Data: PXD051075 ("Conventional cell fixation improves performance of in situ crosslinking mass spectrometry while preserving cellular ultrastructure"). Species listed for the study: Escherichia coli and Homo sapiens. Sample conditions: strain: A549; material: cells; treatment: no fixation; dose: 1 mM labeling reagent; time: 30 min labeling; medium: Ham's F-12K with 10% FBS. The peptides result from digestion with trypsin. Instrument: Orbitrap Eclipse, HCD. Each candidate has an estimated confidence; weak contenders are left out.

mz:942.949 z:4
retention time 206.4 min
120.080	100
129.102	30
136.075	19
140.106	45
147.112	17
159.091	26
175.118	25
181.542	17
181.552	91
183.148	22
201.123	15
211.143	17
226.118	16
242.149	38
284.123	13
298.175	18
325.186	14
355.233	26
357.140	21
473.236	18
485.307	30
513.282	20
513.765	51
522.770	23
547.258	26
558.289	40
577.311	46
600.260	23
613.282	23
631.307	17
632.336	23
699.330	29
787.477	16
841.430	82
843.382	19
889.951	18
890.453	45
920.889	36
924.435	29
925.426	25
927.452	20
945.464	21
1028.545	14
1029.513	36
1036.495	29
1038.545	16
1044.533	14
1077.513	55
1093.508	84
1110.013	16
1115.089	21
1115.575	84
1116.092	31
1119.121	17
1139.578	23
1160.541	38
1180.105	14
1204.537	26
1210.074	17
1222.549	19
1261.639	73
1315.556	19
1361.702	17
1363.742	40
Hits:
  K(prop)IGYNPDTVAFVPISGWN(deam)GDNMLEPSANM(ox)PWFK	doubtful, 30%
  K(prop)IGYNPDTVAFVPISGWNGDN(deam)MLEPSANM(ox)PWFK	doubtful, 5%
Measured neutral mass: 3767.767 Da
Fragment annotation (first sequence): 147.112: y1, 577.311: y4, 1093.508: y9, 547.258: y9 2+, 1222.549: y10, 1204.537: y21 2+, 355.233: b3, 632.336: b5, 945.464: b8, 473.236: b8 2+, 1044.533: b9, 522.770: b9 2+, 1115.575: b10, 558.289: b10 2+, 1361.702: b12, 129.102: y1-H2O, 1029.513: y9-CH4SO, 927.452: b8-H2O, 513.765: b9-H2O 2+, 298.175: internal PIS, 631.307: internal PDTVAF, 120.080: immonium F, 136.075: immonium Y, 159.091: immonium W